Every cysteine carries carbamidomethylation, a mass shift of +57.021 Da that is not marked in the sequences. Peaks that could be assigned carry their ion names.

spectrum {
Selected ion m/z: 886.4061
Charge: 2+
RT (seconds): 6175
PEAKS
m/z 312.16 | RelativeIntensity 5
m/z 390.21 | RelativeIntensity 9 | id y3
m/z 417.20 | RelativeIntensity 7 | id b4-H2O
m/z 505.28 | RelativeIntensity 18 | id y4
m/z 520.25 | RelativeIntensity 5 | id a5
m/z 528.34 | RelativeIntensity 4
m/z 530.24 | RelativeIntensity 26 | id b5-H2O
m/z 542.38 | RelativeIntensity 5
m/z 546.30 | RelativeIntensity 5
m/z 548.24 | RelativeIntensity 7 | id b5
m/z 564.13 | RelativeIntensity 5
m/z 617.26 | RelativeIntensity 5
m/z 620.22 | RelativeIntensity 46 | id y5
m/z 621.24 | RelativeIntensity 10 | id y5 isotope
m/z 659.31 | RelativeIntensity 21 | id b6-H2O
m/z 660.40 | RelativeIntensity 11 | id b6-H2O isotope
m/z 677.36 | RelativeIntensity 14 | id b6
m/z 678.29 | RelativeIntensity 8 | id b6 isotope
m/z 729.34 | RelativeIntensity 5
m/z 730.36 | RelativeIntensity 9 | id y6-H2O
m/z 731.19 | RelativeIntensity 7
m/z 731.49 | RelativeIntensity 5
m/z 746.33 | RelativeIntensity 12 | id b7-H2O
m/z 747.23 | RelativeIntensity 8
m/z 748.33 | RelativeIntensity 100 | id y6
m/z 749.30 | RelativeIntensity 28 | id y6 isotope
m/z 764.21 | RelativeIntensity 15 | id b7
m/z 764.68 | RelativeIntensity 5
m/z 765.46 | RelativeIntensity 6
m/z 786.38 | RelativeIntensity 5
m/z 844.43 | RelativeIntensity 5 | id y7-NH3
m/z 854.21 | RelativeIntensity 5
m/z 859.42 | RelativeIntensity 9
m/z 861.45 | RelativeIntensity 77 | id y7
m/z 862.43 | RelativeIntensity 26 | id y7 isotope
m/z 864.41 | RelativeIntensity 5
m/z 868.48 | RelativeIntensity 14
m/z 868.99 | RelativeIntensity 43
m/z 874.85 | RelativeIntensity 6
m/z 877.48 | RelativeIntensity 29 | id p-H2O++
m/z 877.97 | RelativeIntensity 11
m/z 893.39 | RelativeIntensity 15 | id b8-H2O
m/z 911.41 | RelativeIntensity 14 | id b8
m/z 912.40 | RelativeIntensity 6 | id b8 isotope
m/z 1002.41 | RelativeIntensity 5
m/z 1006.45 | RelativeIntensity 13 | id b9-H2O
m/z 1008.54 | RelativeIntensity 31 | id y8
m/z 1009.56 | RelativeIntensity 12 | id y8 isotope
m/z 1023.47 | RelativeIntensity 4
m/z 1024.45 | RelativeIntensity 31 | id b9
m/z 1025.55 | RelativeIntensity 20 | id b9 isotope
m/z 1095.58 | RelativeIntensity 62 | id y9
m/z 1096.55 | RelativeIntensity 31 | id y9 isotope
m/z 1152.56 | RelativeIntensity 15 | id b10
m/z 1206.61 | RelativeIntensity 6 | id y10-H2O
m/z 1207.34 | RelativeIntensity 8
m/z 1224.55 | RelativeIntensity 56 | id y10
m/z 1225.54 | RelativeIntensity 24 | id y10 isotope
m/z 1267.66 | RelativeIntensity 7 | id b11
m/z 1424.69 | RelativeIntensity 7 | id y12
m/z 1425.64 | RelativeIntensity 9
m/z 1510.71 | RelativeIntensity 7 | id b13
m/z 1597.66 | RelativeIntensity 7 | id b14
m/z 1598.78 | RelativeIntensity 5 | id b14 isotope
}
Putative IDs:
1. AFESIESFIQDDQSR (prob. 0.99)
Modified residues: none; Theoretical neutral mass: 1770.8061 Da; Precursor mass error: -4.7 ppm; Explained intensity: 82%; Bond coverage: 11 of 14; Protein: 3-isopropylmalate dehydratase (AB1Y20_018241, A0AB34JRF4); Position in protein: 298-312; Measured neutral mass: 1770.798 Da; Order not fixed by the main ion series: A1-E3, S4-I5

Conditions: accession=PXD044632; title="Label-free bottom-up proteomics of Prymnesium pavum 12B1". Biological source: Prymnesium parvum. Sample details: strain: 12B1; material: lyophilized cell pellet; extract: tryptic peptides (urea/SDS lysate). Cleaved with trypsin. Run on Orbitrap Fusion, fragmented with CID. Fragment masses are of low resolution, good to about 0.5 m/z.